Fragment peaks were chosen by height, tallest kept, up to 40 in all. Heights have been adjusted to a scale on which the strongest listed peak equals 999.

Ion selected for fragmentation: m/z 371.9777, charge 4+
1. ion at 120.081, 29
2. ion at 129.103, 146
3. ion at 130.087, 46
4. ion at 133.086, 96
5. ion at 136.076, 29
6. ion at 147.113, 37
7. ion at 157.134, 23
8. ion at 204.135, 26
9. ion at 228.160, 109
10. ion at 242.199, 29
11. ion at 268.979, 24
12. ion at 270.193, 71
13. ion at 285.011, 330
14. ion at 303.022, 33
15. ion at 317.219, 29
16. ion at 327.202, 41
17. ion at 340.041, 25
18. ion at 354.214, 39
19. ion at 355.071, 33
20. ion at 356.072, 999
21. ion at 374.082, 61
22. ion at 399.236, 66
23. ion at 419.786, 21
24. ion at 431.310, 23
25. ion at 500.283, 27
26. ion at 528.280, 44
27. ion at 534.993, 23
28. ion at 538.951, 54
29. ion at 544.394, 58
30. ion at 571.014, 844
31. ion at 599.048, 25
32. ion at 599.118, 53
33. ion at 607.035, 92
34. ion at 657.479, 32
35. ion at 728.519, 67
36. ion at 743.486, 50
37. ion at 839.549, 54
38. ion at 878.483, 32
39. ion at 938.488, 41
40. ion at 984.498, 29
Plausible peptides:
  RLEETQALLRKK: probable, 90%
Chemical formula: C64H117N21O19 | Calculated monoisotopic mass: 1483.8835 Da | Intensity explained: 18% | Backbone bonds with an ion: 8 of 11 | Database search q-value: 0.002 | Precursor neutral mass: 1483.882 Da | Order not shown by the fragments: R1-L2, T5-Q6, R10-K11
Annotated peaks:
- y1, 147.113
- y3, 431.310
- y4, 544.394
- y5, 657.479
- y6, 728.519
- b2, 270.193
- b3, 399.236
- b4, 528.280
- y1-H2O, 129.103
- y1-NH3, 130.087
- y7-NH3, 839.549
- a2, 242.199
- a4, 500.283

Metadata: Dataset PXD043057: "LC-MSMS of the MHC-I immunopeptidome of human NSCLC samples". Sample: Homo sapiens. Sample details: material: lung tumor tissue; clinical group: non-small cell lung carcinoma; extract: MHC class I immunoprecipitation (W6/32), eluted peptides. Prep note: protease digestion skipped. The mass spectrometer was orbitrap.